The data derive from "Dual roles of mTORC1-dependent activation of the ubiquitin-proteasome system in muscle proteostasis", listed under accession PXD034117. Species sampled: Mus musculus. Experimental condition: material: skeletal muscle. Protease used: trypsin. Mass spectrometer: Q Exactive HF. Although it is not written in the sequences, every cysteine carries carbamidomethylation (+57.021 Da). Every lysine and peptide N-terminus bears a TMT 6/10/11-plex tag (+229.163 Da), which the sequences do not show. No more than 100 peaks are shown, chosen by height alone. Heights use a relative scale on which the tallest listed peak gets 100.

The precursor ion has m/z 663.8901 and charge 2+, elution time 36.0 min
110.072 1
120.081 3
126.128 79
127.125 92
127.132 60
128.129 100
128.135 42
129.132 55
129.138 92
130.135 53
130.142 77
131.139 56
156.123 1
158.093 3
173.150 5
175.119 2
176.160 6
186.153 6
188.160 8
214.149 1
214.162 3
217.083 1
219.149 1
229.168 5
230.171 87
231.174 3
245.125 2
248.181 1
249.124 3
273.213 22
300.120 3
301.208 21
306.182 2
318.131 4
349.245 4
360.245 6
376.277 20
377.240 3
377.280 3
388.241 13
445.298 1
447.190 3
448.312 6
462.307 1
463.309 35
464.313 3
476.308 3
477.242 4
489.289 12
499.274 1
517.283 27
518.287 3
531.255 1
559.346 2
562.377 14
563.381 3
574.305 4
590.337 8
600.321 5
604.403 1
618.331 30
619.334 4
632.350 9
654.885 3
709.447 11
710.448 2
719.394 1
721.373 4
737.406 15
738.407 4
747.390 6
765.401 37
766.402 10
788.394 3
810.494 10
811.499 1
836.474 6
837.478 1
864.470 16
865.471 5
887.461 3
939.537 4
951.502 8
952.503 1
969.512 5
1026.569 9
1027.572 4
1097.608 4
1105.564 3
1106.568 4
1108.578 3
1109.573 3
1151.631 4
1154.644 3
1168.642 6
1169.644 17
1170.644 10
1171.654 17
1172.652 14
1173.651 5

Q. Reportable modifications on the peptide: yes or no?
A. No, nothing to report.

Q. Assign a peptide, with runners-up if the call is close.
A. ASETFVSK (0.99)

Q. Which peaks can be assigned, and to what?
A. 376.277 = y(1), 463.309 = y(2), 562.377 = y(3), 709.447 = y(4), 810.494 = y(5), 939.537 = y(6), 1026.569 = y(7), 301.208 = b(1), 388.241 = b(2), 517.283 = b(3), 618.331 = b(4), 765.401 = b(5), 864.470 = b(6), 951.502 = b(7), 445.298 = y(2)-H2O, 499.274 = b(3)-H2O, 600.321 = b(4)-H2O, 747.390 = b(5)-H2O, 273.213 = a(1), 360.245 = a(2), 489.289 = a(3), 590.337 = a(4), 737.406 = a(5), 836.474 = a(6), 654.885 = p-H2O++, 217.083 = SE internal, 249.124 = TF internal, 300.120 = SET-H2O internal, 318.131 = SET internal, 120.081 = imm. F, 230.171 = tag ion, 126.128 = tag reporter, 127.125 = tag reporter, 127.132 = tag reporter, 128.129 = tag reporter, 128.135 = tag reporter, 129.132 = tag reporter, 129.138 = tag reporter, 130.135 = tag reporter, 130.142 = tag reporter, 131.139 = tag reporter, 231.174 = tag ion iso1, 377.280 = y(1) iso1, 464.313 = y(2) iso1, 518.287 = b(3) iso1, 563.381 = y(3) iso1, 619.334 = b(4) iso1, 710.448 = y(4) iso1, 738.407 = a(5) iso1, 766.402 = b(5) iso1, 811.499 = y(5) iso1, 837.478 = a(6) iso1, 865.471 = b(6) iso1, 952.503 = b(7) iso1, 1027.572 = y(7) iso1